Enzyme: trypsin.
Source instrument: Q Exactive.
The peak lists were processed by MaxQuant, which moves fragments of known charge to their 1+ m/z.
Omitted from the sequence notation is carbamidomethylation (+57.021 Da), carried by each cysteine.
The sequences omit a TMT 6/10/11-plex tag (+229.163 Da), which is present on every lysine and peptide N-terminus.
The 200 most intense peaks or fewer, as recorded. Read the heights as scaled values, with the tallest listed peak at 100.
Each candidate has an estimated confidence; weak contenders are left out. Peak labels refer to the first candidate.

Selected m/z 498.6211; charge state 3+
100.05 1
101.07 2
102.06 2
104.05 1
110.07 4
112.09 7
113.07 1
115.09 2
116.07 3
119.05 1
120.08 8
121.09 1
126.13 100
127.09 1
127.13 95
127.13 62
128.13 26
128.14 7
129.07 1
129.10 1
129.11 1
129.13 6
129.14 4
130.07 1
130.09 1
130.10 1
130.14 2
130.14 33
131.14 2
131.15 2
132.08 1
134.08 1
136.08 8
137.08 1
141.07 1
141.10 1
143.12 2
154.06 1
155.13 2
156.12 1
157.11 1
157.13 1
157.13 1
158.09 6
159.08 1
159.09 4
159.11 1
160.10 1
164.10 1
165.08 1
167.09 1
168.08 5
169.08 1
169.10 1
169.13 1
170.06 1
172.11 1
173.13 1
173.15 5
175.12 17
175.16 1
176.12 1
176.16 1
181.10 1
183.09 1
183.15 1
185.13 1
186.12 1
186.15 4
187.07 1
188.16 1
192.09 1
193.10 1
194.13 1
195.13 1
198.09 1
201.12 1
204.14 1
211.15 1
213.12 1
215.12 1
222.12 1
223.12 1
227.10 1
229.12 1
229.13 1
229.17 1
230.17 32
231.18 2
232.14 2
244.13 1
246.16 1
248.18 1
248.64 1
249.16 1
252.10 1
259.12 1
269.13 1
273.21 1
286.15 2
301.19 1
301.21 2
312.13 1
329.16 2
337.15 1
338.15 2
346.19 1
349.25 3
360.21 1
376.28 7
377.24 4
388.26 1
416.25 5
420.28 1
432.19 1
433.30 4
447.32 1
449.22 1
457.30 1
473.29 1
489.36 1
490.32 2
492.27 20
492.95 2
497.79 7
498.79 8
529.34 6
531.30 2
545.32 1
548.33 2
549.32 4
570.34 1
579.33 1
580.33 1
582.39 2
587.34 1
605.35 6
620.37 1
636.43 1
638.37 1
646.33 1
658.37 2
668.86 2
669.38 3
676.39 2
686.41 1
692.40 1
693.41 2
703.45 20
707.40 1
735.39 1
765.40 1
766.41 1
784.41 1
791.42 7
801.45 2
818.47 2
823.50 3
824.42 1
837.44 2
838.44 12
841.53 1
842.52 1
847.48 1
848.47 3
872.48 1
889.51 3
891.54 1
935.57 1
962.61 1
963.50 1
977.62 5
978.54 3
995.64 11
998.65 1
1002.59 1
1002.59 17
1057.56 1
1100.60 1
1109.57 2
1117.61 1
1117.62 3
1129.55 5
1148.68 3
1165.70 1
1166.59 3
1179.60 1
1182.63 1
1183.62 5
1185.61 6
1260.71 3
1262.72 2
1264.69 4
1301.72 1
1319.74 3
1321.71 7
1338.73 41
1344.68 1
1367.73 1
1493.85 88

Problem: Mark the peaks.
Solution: 175.12 is y1 +R | 232.14 is y2 +G | 346.19 is y3 +N | 703.45 is y4 +K | 818.47 is y5 +D | 889.51 is y6 +A | 1002.59 is y7 +I | 1117.62 is y8 +D | 377.24 is b1 +F | 492.27 is b2 +D | 605.35 is b3 +I | 676.39 is b4 +A | 791.42 is b5 +D | 1148.68 is b6 +K | 1262.72 is b7 +N | 1319.74 is b8 +G | 157.11 is y1-H2O | 158.09 is y1-NH3 | 215.12 is y2-NH3 | 329.16 is y3-NH3 | 686.41 is y4-NH3 | 801.45 is y5-NH3 | 872.48 is y6-NH3 | 1100.60 is y8-NH3 | 587.34 is b3-H2O | 1301.72 is b8-H2O | 349.25 is a1 | 492.95 is parent-NH3+++ | 1493.85 is parent | 529.34 is KNG internal | 112.09 is immonium R-NH3 | 120.08 is immonium F | 129.11 is immonium R | 230.17 is intact tag | 126.13 is tag reporter | 127.13 is tag reporter | 127.13 is tag reporter | 128.13 is tag reporter | 128.14 is tag reporter | 129.13 is tag reporter | 129.14 is tag reporter | 130.14 is tag reporter | 130.14 is tag reporter | 131.14 is tag reporter | 131.15 is tag reporter | 121.09 is immonium F iso1 | 176.12 is y1 iso1 | 231.18 is intact tag iso1

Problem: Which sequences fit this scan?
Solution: FDIADKNGR (prob. 0.99)